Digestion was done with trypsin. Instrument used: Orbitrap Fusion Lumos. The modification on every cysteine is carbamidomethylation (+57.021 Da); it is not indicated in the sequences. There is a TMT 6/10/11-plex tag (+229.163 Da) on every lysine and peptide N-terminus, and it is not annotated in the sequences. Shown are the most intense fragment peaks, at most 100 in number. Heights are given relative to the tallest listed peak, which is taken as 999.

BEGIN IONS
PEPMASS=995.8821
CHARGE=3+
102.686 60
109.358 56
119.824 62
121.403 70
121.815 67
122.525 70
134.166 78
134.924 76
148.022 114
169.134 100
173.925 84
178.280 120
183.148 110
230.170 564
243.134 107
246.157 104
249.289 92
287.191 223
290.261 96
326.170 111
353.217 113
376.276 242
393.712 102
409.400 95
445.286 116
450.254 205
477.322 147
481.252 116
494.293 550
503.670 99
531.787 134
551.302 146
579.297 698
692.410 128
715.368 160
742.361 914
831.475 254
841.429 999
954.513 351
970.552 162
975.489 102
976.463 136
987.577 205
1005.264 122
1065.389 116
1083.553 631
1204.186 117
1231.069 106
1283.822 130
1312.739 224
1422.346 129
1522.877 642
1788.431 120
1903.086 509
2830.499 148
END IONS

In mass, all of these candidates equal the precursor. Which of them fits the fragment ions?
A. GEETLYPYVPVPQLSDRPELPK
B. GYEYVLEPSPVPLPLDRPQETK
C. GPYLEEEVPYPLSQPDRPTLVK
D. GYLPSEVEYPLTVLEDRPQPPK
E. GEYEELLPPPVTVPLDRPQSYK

B = GYEYVLEPSPVPLPLDRPQETK.

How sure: confident
Labelled peaks: b5 (841.43), b4 (742.36), b3 (579.30), y11 (1522.88), b7 (1083.55), tag ion (230.17), y6++ (494.29), y15 (1903.09), b6 (954.51), y5 (831.48), y1 (376.28), y9 (1312.74), b1 (287.19), b2 (450.25), y6 (987.58), y6-NH3 (970.55), y2 (477.32), a3 (551.30), PLPLDR internal (692.41), PLD internal (326.17), LE internal (243.13)